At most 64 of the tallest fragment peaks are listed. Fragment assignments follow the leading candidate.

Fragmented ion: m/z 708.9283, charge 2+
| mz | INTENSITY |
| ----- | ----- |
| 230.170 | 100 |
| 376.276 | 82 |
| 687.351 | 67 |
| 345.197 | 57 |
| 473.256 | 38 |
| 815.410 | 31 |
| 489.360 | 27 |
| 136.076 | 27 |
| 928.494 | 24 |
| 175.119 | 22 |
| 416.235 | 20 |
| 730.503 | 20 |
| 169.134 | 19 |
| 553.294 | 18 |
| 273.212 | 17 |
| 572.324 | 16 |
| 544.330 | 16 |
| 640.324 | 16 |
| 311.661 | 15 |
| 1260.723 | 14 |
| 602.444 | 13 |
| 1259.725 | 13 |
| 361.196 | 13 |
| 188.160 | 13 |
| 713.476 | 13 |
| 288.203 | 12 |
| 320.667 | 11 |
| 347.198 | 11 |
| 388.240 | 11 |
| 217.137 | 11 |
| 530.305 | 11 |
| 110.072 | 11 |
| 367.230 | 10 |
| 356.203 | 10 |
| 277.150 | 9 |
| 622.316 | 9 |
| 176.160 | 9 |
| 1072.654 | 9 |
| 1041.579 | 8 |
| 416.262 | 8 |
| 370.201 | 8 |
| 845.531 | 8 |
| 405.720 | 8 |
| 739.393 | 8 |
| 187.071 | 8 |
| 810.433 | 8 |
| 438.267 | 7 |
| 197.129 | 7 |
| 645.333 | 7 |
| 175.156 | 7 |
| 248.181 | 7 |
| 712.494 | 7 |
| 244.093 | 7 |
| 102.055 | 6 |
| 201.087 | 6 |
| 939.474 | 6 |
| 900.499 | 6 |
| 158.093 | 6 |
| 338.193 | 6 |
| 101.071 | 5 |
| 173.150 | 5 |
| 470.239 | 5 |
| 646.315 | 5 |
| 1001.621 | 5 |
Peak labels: 376.276 y1 | 489.360 y2 | 602.444 y3 | 730.503 y4 | 845.531 y5 | 1001.621 y7 | 1072.654 y8 | 345.197 b1 | 416.235 b2 | 473.256 b3 | 572.324 b4 | 687.351 b5 | 815.410 b6 | 928.494 b7 | 1041.579 b8 | 712.494 y4-H2O | 713.476 y4-NH3 | 388.240 a2 | 544.330 a4 | 900.499 a7 | 244.093 int DQ | 101.071 Q immonium | 230.170 whole tag
Peptide call: (tmt)-DAGVDQLIK(tmt)
Certainty: very high
PTMs: a TMT 6/10/11-plex tag on the N-terminus and a TMT 6/10/11-plex tag on K9 | Elemental formula: C57[13C]8H111N13[15N]2O19 | Calculated monoisotopic mass: 1415.8390 Da | Explained intensity: 58% | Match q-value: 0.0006 | Observed mass: 1415.842 Da

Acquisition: Taxonomy: Mus musculus. The sample: strain: C57BL/6 background; material: tibialis anterior muscle; health: mixed: healthy and Duchenne muscular dystrophy models; time: 80 weeks of age; multiplexed genotypes: wild type, mdx, mdx52 (3 mice each); fraction: IEF fraction 23. Digestion was done with trypsin. The mass spectrometer used was Q Exactive, with HCD as the fragmentation method.